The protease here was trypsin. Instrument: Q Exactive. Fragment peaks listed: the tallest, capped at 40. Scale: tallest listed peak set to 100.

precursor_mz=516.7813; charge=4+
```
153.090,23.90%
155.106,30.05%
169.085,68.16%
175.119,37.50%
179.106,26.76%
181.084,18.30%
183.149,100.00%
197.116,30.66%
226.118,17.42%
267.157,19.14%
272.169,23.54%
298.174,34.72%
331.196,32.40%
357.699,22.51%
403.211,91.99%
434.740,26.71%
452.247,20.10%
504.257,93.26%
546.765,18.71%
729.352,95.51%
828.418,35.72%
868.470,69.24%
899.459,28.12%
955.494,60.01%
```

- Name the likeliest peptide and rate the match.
  KDEWGLVAPISPGPLTPMR (confident)

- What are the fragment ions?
    175.119 y1
  226.118 b2-H2O
  298.174 PIS internal
  357.699 y6^2
  403.211 y3
  434.740 y8^2
  452.247 PISPG internal
  504.257 y4
  729.352 b6
  828.418 b7
  868.470 y8
  899.459 b8
  955.494 y9

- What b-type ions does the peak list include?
  b6, b7 and b8.

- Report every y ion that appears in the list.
  y1, y3, y4, y6, y8 and y9.

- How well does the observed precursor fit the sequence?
  That is an error of +4.2 ppm, since the calculated m/z is 516.7791.

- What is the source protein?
  Microtubule-associated protein (MAP2, F6Y384, Macaca mulatta), residues 275 to 293 (other genes whose proteins hold it: 1).